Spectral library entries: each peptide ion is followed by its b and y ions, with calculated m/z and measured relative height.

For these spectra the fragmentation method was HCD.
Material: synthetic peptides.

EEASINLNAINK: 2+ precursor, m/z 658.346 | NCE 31
1186.643	3.0 y11,
1057.600	30.0 y10,
986.563	36.0 y9,
899.531	39.0 y8,
786.447	100.0 y7,
757.373	2.0 b7,
672.404	32.0 y6,
559.320	35.0 y5,
530.246	3.0 b5,
493.785	2.0 y9^2,
450.269	3.0 y8^2,
445.277	17.0 y4,
417.162	15.0 b4,
374.240	16.0 y3,
330.130	10.0 b3,
261.156	41.0 y2,
259.092	42.0 b2,
147.113	21.0 y1

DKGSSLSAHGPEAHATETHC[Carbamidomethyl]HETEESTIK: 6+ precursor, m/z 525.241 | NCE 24
807.409	25.0 y7,
736.328	8.3 y12^2,
706.362	50.0 y6,
619.294	33.3 b13^2,
617.274	16.7 y10^2,
592.943	8.3 b18^3,
591.597	25.0 y15^3,
588.299	16.7 b6,
583.775	75.0 b12^2,
577.319	100.0 y5,
559.261	33.3 b17^3,
516.246	16.7 b16^3,
491.221	58.3 y12^3,
482.564	16.7 b15^3,
475.215	25.0 b5,
458.885	25.0 b14^3,
448.277	100.0 y4,
442.217	16.7 b9^2,
361.245	25.0 y3,
260.197	25.0 y2,
244.129	25.0 b2,
224.642	16.7 y4^2,
147.113	50.0 y1

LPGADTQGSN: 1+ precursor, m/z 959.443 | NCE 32
846.359	100.0 y9,
740.357	16.0 b8,
683.336	41.0 b7,
555.277	14.0 b6,
506.221	29.0 y5,
454.230	26.0 b5,
405.173	28.0 y4,
339.203	14.0 b4,
211.144	20.0 b2

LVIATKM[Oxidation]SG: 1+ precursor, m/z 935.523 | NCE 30
860.491	18.0 b8,
773.459	44.0 b7,
723.371	38.0 y7,
626.424	47.0 b6,
610.286	69.0 y6,
539.249	100.0 y5,
498.329	57.0 b5,
438.202	99.0 y4,
397.281	67.0 b4,
326.244	87.0 b3,
310.107	53.0 y3,
213.160	99.0 b2

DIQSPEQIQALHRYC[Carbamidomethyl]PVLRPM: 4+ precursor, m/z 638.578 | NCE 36
1098.064	3.0 y18^2,
1054.548	36.0 y17^2,
1035.511	5.0 y8,
1006.022	28.0 y16^2,
941.501	45.0 y15^2,
877.471	58.0 y14^2,
872.448	5.0 y7,
820.929	100.0 y13^2,
769.067	38.0 b19^3,
756.900	61.0 y12^2,
732.379	46.0 y18^3,
721.381	35.0 y11^2,
712.417	23.0 y6,
703.368	81.0 y17^3,
679.339	3.0 b17^3,
671.017	6.0 y16^3,
664.839	45.0 y10^2,
628.003	6.0 y15^3,
596.310	29.0 y9^2,
585.317	5.0 y14^3,
547.622	2.0 y13^3,
516.296	9.0 y4,
481.257	2.0 y11^3,
444.209	7.0 b4,
443.562	3.0 y10^3,
436.728	2.0 y7^2,
403.212	3.0 y3,
357.177	25.0 b3,
356.712	4.0 y6^2,
247.111	59.0 y2,
229.118	88.0 b2,
150.058	37.0 y1

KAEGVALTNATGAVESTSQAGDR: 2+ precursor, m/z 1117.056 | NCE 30
1904.931	10.0 y20,
1748.841	46.0 y18,
1677.804	42.0 y17,
1564.720	91.0 y16,
1463.672	70.0 y15,
1412.738	11.0 b15,
1349.629	47.0 y14,
1283.695	13.0 b14,
1278.592	100.0 y13,
1184.627	12.0 b13,
1177.544	80.0 y12,
1120.523	28.0 y11,
1113.590	8.0 b12,
1056.568	28.0 b11,
1049.486	29.0 y10,
955.521	34.0 b10,
950.417	54.0 y9,
884.484	13.0 b9,
821.375	56.0 y8,
770.441	37.0 b8,
734.343	10.0 y7,
669.393	83.0 b7,
633.295	15.0 y6,
556.309	49.0 b6,
485.272	57.0 b5,
418.204	10.0 y4,
347.167	15.0 y3,
329.182	30.0 b3,
175.119	39.0 y1

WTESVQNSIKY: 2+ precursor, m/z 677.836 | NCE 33
1168.584	73.0 y10,
1067.537	98.0 y9,
938.494	73.0 y8,
851.462	26.0 y7,
752.394	38.0 y6,
624.335	37.0 y5,
510.292	23.0 y4,
423.260	10.0 y3,
417.177	8.0 b3,
310.176	100.0 y2,
288.134	36.0 b2,
182.081	49.0 y1

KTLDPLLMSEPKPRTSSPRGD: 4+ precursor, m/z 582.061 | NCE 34
992.002	4.0 y18^2,
934.488	9.0 y17^2,
912.522	2.0 b8,
885.962	6.0 y16^2,
829.420	38.0 y15^2,
781.482	16.0 b7,
772.878	74.0 y14^2,
733.048	3.0 y20^3,
719.332	2.0 y7,
707.358	76.0 y13^2,
699.365	6.0 y19^3,
668.398	33.0 b6,
663.842	12.0 y12^2,
661.670	5.0 y18^3,
623.328	21.0 y17^3,
618.284	1.0 y6,
599.320	100.0 y11^2,
555.314	12.0 b5,
553.282	4.0 y15^3,
550.794	3.0 y10^2,
515.588	7.0 y14^3,
486.746	14.0 y9^2,
471.908	3.0 y13^3,
458.261	20.0 b4,
444.220	1.0 y4,
399.883	7.0 y11^3,
391.245	1.0 b7^2,
343.234	2.0 b3,
278.160	2.0 b5^2,
230.150	3.0 b2,
134.045	15.0 y1

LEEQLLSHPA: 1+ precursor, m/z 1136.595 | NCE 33
950.494	44.0 b8,
813.435	19.0 b7,
726.403	25.0 b6,
613.319	75.0 b5,
524.283	17.0 y5,
500.235	100.0 b4,
411.199	32.0 y4,
372.177	24.0 b3,
324.167	55.0 y3,
243.134	34.0 b2,
187.108	60.0 y2

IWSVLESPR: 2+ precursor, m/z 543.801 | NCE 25
973.510	8.0 y8,
787.431	100.0 y7,
700.399	13.0 y6,
601.330	25.0 y5,
599.355	1.0 b5,
488.246	14.0 y4,
487.259	8.0 y8^2,
486.271	3.0 b4,
387.203	7.0 b3,
359.204	9.0 y3,
301.169	5.0 y5^2,
300.171	43.0 b2,
272.172	28.0 y2

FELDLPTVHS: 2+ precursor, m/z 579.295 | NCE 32
1010.515	8.0 y9,
881.473	54.0 y8,
768.389	28.0 y7,
653.362	38.0 y6,
618.313	2.0 b5,
540.278	86.0 y5,
505.229	14.0 b4,
443.225	4.0 y4,
390.202	7.0 b3,
342.177	11.0 y3,
327.184	2.0 y6^2,
277.118	100.0 b2,
270.642	3.0 y5^2,
243.109	57.0 y2